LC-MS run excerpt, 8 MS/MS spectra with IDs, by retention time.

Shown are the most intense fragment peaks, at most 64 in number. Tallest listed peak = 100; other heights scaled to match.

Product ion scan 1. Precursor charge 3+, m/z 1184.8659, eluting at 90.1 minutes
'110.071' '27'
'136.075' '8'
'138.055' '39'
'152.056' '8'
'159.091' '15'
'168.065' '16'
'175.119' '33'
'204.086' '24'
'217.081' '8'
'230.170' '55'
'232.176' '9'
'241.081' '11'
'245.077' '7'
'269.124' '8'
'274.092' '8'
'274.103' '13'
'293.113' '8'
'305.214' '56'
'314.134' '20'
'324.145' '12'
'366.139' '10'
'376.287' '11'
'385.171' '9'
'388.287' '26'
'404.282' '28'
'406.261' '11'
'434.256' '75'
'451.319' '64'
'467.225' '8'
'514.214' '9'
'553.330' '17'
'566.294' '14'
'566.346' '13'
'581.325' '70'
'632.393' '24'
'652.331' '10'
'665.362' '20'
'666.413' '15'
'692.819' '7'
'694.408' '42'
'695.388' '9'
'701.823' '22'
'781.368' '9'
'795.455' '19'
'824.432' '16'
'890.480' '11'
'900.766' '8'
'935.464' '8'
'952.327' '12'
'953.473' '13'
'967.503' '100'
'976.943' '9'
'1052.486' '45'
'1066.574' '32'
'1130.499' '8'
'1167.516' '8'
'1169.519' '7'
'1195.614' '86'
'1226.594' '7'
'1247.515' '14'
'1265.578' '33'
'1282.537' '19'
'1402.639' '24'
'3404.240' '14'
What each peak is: 451.32 y1, 566.35 y2, 695.39 y3, 824.43 y4, 953.47 y5, 434.26 b1, 581.33 b2, 694.41 b3, 795.46 b4, 967.50 b6, 1066.57 b7, 1195.61 b8, 935.46 y5-H2O, 1265.58 y8-H3PO4, 1402.64 y9-H3PO4, 701.82 y9-H3PO4++, 1130.50 y17-H3PO4++, 406.26 a1, 553.33 a2, 666.41 a3, 217.08 int(TD), 245.08 int(ED), 274.10 int(TGD), 314.13 int(PTD), 324.15 int(WH), 385.17 int(PTDA), 514.21 int(PTDAE), 110.07 Imm-H, 159.09 Imm-W, 305.21 tag ion
ID: [+304.2071]-EFITGDVEPTDAESAWHS[+79.9663]ENEEEDK[+304.2071]
Estimated probability: 99%
Molecular formula: C137[13C]14H225N32[15N]4O60P | Backbone bonds with an ion: 12 of 24 | From protein: Nucleosome assembly protein 1-like 4 (Nap1l4, Q78ZA7) | Residues: 108-132 | Order taken from the database: G5-D6, P9-N20

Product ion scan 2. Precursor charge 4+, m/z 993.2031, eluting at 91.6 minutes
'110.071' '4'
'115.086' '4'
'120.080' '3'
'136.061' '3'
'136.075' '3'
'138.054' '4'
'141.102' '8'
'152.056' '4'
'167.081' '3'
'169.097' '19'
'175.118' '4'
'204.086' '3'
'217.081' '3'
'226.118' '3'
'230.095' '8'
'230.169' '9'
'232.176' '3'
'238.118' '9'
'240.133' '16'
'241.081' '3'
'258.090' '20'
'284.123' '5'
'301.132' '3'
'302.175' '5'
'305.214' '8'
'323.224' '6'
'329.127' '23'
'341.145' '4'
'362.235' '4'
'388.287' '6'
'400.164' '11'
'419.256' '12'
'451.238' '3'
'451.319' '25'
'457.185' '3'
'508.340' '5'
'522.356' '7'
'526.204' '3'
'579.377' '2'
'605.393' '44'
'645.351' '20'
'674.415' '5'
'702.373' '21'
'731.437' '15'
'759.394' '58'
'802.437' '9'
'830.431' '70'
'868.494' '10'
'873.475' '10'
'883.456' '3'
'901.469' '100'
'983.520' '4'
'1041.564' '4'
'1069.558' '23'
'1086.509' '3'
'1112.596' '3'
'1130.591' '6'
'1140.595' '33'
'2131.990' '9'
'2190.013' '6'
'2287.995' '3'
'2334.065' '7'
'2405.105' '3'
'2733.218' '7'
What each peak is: 451.32 y1, 508.34 y2, 605.39 y3, 362.24 b1, 419.26 b2, 645.35 b4, 702.37 b5, 759.39 b6, 830.43 b7, 901.47 b8, 1069.56 b10, 1140.60 b11, 674.42 y4-H3PO4, 731.44 y5-H3PO4, 868.49 y6-H3PO4, 983.52 y7-H3PO4, 1130.59 y8-H3PO4, 2131.99 y17-H3PO4, 883.46 b8-H2O, 802.44 a7, 873.48 a8, 1041.56 a10, 1112.60 a11, 141.10 int(AP-CO), 169.10 int(AP), 217.08 int(DT), 226.12 int(GPA), 230.10 int(PC[+57.0215]-CO), 240.13 int(AAP), 258.09 int(PC[+57.0215]), 284.12 int(GPE), 329.13 int(APC[+57.0215]), 341.15 int(GPEG), 400.16 int(FDH), 457.19 int(FDHG), 110.07 Imm-H, 120.08 Imm-F, 305.21 tag ion
ID: [+304.2071]-GGPEGGAAPAAPC[+57.0215]AAGSGPADTEMEEVFDHGS[+79.9663]PGK[+304.2071]
Estimated probability: 99%
Molecular formula: C152[13C]14H256N41[15N]4O61PS2 | Backbone bonds with an ion: 12 of 34 | From protein: SWI/SNF-related matrix-associated actin-dependent regulator of chromatin subfamily A member 5 (Smarca5, Q91ZW3) | Residues: 34-68 | Order taken from the database: P3-E4, P9-A10, P12-S32

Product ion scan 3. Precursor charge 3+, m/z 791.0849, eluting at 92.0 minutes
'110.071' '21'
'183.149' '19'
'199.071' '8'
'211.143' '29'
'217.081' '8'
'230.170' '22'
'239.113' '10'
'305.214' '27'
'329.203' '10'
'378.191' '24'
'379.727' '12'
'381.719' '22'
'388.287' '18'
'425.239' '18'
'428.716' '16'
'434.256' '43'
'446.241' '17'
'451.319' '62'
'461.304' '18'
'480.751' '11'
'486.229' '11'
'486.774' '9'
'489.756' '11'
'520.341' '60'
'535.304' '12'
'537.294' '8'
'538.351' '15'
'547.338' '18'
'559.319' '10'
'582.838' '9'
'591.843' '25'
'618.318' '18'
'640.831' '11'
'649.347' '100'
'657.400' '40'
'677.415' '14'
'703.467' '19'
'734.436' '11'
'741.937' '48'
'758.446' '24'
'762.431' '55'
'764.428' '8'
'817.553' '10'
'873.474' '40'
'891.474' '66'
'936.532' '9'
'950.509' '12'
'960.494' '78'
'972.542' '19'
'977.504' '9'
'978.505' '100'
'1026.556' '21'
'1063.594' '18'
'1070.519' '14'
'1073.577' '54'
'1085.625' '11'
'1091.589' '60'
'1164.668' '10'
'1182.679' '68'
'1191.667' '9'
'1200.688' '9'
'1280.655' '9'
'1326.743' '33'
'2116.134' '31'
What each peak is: 451.32 y1, 618.32 y2, 378.19 y3++, 428.72 y4++, 486.23 y5++, 1070.52 y6, 1280.66 y8, 640.83 y8++, 434.26 b1, 535.30 b2, 649.35 b3, 762.43 b4, 891.47 b5, 978.51 b6, 1091.59 b7, 520.34 y2-H3PO4, 657.40 y3-H3PO4, 329.20 y3-H3PO4++, 758.45 y4-H3PO4, 379.73 y4-H3PO4++, 972.54 y6-H3PO4, 486.77 y6-H3PO4++, 1085.63 y7-H3PO4, 1182.68 y8-H3PO4, 591.84 y8-H3PO4++, 960.49 b6-H2O, 1073.58 b7-H2O, 734.44 a4, 950.51 a6, 1063.59 a7, 183.15 int(LP-CO), 199.07 int(ES-H2O), 211.14 int(LP), 217.08 int(ES), 239.11 int(TH), 425.24 int(PLVD), 110.07 Imm-H, 305.21 tag ion
ID: [+304.2071]-ETNLESLPLVDTHS[+79.9663]K[+304.2071]
Estimated probability: 99%
Molecular formula: C88[13C]14H170N21[15N]4O36P | Backbone bonds with an ion: 13 of 14 | From protein: Vimentin (Vim, P20152) | Residues: 425-439 | Order taken from the database: P8-L9

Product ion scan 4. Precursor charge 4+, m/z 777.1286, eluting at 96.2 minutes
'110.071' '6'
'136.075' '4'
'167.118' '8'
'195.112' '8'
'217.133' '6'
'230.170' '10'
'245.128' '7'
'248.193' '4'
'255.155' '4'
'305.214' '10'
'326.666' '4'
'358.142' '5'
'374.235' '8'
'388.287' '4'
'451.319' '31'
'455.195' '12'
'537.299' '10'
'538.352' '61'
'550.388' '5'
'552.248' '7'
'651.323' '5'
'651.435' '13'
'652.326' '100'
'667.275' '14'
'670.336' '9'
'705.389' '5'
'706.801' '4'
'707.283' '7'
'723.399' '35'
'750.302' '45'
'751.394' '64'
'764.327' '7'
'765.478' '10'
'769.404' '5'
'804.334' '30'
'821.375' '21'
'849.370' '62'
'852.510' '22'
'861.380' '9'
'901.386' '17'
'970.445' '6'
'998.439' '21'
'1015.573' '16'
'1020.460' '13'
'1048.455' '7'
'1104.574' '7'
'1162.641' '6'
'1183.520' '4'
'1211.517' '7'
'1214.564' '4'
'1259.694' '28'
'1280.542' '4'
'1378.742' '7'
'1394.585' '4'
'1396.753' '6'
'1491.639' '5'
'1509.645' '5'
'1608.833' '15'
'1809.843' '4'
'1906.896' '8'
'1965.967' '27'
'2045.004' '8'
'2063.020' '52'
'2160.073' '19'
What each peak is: 451.32 y1, 538.35 y2, 651.44 y3, 765.48 y4, 852.51 y5, 1015.57 y6, 1162.64 y7, 1259.69 y8, 1396.75 y9, 1608.83 y11, 1965.97 y14, 2063.02 y15, 2160.07 y16, 750.30 b3, 849.37 b4, 374.24 y4-H2O++, 1378.74 y9-H2O, 2045.00 y15-H2O, 537.30 b2-H3PO4, 652.33 b3-H3PO4, 751.39 b4-H3PO4, 821.38 a4, 167.12 int(PP-CO), 195.11 int(PP), 217.13 int(PF-CO), 245.13 int(PF), 358.14 int(PME), 455.20 int(PPME), 552.25 int(PPPME), 667.28 int(PPMEPD), 707.28 int(PMEPDH), 110.07 Imm-H, 136.08 Imm-Y, 305.21 tag ion
ID: [+304.2071]-S[+79.9663]YDVPPPPMEPDHPFYSNISK[+304.2071]
Estimated probability: 99%
Molecular formula: C127[13C]14H208N27[15N]4O43PS | Backbone bonds with an ion: 15 of 20 | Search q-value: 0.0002 | From protein: Phosphoglycerate mutase 1 (Pgam1, Q9DBJ1) | Residues: 118-138 | Order taken from the database: S1-D3, P8-E10, P11-D12

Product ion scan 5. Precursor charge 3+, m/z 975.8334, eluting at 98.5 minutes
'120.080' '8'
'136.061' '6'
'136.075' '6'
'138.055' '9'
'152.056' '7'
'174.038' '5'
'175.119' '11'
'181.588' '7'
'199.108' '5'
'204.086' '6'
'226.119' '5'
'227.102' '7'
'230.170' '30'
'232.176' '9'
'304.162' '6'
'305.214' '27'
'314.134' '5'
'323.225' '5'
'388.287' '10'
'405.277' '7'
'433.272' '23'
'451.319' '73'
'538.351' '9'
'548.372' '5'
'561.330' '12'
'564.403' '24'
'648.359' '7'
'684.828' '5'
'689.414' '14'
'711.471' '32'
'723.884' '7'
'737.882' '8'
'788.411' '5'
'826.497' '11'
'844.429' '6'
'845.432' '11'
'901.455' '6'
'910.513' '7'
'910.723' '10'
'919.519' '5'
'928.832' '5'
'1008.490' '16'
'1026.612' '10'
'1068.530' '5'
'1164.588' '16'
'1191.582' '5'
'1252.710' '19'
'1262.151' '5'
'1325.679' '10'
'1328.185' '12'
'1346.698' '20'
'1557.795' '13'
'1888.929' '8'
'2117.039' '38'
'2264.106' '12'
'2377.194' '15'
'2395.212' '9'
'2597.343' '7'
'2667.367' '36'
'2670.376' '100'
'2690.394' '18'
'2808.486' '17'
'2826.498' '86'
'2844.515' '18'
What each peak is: 451.32 y1, 564.40 y2, 711.47 y3, 826.50 y4, 1026.61 y6, 1252.71 y8, 433.27 b1, 561.33 b2, 648.36 b3, 1008.49 b7, 1164.59 b8, 910.51 y13-H3PO4++, 1346.70 b10-H3PO4, 737.88 b11-H3PO4++, 901.46 b14-H3PO4++, 1888.93 b15-H3PO4, 2117.04 b17-H3PO4, 2264.11 b18-H3PO4, 2377.19 b19-H3PO4, 405.28 a1, 199.11 int(TP), 227.10 int(PE), 314.13 int(PES), 120.08 Imm-F, 305.21 tag ion
ID: [+304.2071]-QQSTGSDRLS[+79.9663]QTPESLDFLK[+304.2071]
Estimated probability: 90%
Alternative assignments: [+304.2071]-QQSTGSDRLSQT[+79.9663]PESLDFLK[+304.2071], probability 10%
Molecular formula: C110[13C]14H204N29[15N]4O45P | Backbone bonds with an ion: 11 of 19 | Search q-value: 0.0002 | From protein: Unconventional myosin-Ie (Myo1e, E9Q634) | Residues: 999-1018 | Order taken from the database: T4-D7, L9-T12, P13-E14, S15-L16

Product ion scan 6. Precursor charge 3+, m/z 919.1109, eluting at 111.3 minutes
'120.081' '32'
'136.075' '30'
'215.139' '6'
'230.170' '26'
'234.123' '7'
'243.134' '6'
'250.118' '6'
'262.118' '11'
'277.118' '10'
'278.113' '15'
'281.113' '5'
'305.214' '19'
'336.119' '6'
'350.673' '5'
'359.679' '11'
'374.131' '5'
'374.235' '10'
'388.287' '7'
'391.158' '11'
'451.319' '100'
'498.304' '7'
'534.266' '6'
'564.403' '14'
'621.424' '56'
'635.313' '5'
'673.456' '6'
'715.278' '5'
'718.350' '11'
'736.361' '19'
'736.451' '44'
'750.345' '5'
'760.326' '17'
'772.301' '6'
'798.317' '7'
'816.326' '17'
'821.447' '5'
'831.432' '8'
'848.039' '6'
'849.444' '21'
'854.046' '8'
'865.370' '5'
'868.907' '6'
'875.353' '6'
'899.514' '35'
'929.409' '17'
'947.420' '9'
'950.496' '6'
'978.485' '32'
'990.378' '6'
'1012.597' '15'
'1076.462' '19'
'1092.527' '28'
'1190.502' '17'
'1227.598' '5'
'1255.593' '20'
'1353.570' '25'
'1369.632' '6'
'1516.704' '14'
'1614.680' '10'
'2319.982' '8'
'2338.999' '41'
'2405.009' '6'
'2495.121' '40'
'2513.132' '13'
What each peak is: 451.32 y1, 564.40 y2, 621.42 y3, 736.45 y4, 899.51 y5, 1012.60 y6, 947.42 b5, 1076.46 b6, 1190.50 b7, 1353.57 b8, 1614.68 b10, 831.43 y11-H2O++, 534.27 b2-H3PO4, 635.31 b3-H3PO4, 715.28 b3-H2O, 736.36 b4-H3PO4, 816.33 b4-H2O, 849.44 b5-H3PO4, 929.41 b5-H2O, 978.49 b6-H3PO4, 1092.53 b7-H3PO4, 1255.59 b8-H3PO4, 1369.63 b9-H3PO4, 1516.70 b10-H3PO4, 215.14 int(TL), 234.12 int(NF-CO), 243.13 int(LE), 250.12 int(NY-CO), 262.12 int(NF), 277.12 int(FE), 278.11 int(NY), 336.12 int(YDG), 391.16 int(NFE), 120.08 Imm-F, 136.08 Imm-Y, 305.21 tag ion
ID: [+304.2071]-S[+79.9663]C[+57.0215]TTLENYNFELYDGLK[+304.2071]
Estimated probability: 98%
Molecular formula: C107[13C]14H186N23[15N]4O41PS | Backbone bonds with an ion: 11 of 16 | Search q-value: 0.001 | From protein: Neuropilin-2 (Nrp2, O35375) | Residues: 901-917 | Order taken from the database: S1-L5, N9-F10

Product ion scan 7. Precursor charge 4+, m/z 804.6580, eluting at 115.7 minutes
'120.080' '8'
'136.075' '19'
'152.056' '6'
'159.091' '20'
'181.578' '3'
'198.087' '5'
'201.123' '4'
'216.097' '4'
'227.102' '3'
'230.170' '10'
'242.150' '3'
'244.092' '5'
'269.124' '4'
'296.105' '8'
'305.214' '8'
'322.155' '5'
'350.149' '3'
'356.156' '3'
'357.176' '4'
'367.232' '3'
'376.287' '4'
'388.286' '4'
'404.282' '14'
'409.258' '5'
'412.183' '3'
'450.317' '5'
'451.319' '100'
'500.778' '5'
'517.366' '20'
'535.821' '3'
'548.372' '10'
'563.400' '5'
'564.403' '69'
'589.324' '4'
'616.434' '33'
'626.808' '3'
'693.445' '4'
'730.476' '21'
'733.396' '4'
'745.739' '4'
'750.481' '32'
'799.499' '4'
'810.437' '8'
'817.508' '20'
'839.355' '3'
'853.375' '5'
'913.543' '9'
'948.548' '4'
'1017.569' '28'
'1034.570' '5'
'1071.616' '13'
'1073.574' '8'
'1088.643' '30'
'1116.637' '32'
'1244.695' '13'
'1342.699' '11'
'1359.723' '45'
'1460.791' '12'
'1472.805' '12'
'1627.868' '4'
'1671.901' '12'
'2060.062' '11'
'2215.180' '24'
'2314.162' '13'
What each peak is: 451.32 y1, 564.40 y2, 750.48 y3, 913.54 y4, 1073.57 y5, 404.28 b1, 517.37 b2, 616.43 b3, 730.48 b4, 817.51 b5, 948.55 b6, 367.23 y3-NH3++, 799.50 b5-H2O, 1017.57 b7-H3PO4, 1116.64 b8-H3PO4, 1244.70 b9-H3PO4, 1472.81 b11-H3PO4, 1671.90 b13-H3PO4, 376.29 a1, 198.09 int(SQ-H2O), 216.10 int(SQ), 242.15 int(LQ), 244.09 int(QD), 322.16 int(YW-CO), 350.15 int(YW), 357.18 int(QDL), 136.08 Imm-Y, 159.09 Imm-W, 305.21 tag ion
ID: [+304.2071]-VIVNSMS[+79.9663]VQDLQASQSAC[+57.0215]YWLK[+304.2071]
Estimated probability: 98%
Molecular formula: C126[13C]14H226N31[15N]4O44PS2 | Backbone bonds with an ion: 11 of 21 | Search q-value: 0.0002 | From protein: Metal cation symporter ZIP14 (Slc39a14, Q75N73) | Residues: 302-323 | Order taken from the database: S7-A17

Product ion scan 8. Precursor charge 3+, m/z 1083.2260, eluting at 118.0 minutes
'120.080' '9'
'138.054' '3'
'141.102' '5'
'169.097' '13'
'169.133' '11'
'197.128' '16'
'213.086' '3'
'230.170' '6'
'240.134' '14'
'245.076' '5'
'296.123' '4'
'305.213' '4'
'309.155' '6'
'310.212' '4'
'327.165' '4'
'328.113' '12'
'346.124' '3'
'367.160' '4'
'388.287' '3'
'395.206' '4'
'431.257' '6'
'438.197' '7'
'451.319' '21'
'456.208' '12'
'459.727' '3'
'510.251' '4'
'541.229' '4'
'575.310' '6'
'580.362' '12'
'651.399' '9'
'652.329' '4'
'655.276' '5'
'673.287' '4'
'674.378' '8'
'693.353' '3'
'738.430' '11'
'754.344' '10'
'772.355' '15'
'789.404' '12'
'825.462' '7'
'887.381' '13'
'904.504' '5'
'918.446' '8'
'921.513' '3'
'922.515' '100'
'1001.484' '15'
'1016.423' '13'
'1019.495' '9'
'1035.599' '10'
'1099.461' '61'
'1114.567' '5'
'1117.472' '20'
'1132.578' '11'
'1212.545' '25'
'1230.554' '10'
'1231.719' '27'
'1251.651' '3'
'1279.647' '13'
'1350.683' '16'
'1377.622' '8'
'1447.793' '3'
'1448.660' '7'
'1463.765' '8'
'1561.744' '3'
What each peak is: 451.32 y1, 580.36 y2, 651.40 y3, 738.43 y4, 825.46 y5, 922.52 y6, 1035.60 y7, 1231.72 y9, 1447.79 y11, 673.29 b4, 772.36 b5, 887.38 b6, 1016.42 b7, 1117.47 b8, 1230.55 b9, 1377.62 b10, 1448.66 b11, 1561.74 b12, 904.50 y6-H2O, 431.26 b2-H3PO4, 575.31 b4-H3PO4, 655.28 b4-H2O, 674.38 b5-H3PO4, 754.34 b5-H2O, 789.40 b6-H3PO4, 918.45 b7-H3PO4, 1019.50 b8-H3PO4, 1099.46 b8-H2O, 1132.58 b9-H3PO4, 1212.55 b9-H2O, 1279.65 b10-H3PO4, 1350.68 b11-H3PO4, 1463.77 b12-H3PO4, 141.10 int(PA-CO), 169.10 int(PA), 169.13 int(PV-CO), 197.13 int(PV), 240.13 int(PAA), 245.08 int(DE), 310.21 int(PVI), 327.17 int(PAAS), 328.11 int(DET-H2O), 346.12 int(DET), 456.21 int(PAASE), 120.08 Imm-F, 305.21 tag ion
ID: [+304.2071]-GS[+79.9663]GSVDETLFALPAASEPVIPSSAEK[+304.2071]
Estimated probability: 98%
Molecular formula: C128[13C]14H230N29[15N]4O50P | Backbone bonds with an ion: 18 of 25 | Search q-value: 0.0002 | From protein: Reticulon-4 (Rtn4, Q99P72) | Residues: 164-189 | Order taken from the database: G1-S4, P13-A15, S16-E17, P18-V19

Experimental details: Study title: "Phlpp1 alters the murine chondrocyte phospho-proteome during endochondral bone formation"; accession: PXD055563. The sample derives from Mus musculus. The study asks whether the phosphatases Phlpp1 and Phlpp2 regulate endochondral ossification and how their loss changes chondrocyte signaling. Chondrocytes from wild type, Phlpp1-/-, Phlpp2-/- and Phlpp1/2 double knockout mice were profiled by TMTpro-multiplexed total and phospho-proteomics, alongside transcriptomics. Conditions of this sample: material: chondrocytes; extract: phosphopeptide enriched (Fe-NTA); fraction: 08. Protease for the digest: trypsin. Recorded on Orbitrap Fusion Lumos.